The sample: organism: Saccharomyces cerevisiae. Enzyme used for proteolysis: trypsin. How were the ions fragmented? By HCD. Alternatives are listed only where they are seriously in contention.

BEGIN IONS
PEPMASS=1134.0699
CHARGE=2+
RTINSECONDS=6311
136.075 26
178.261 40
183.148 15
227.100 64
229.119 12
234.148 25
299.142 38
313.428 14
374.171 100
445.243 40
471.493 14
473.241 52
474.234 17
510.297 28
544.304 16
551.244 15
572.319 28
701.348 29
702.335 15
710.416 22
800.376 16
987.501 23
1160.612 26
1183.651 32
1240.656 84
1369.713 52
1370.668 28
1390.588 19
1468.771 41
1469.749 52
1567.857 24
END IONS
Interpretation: YYPEFVVEGPVNYSLYISK (prob. 99%)
Theoretical neutral mass: 2266.1198 Da
Mass error: +2.4 ppm
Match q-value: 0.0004
Precursor neutral mass: 2266.125 Da
Matched peaks: 1240.656 is y11; 473.241 is PEFV internal; 1369.713 is y12; 1468.771 is y13; 299.142 is a2; 1183.651 is y10; 510.297 is y4; 136.075 is imm. Y; 234.148 is y2; 1567.857 is y14; 710.416 is y6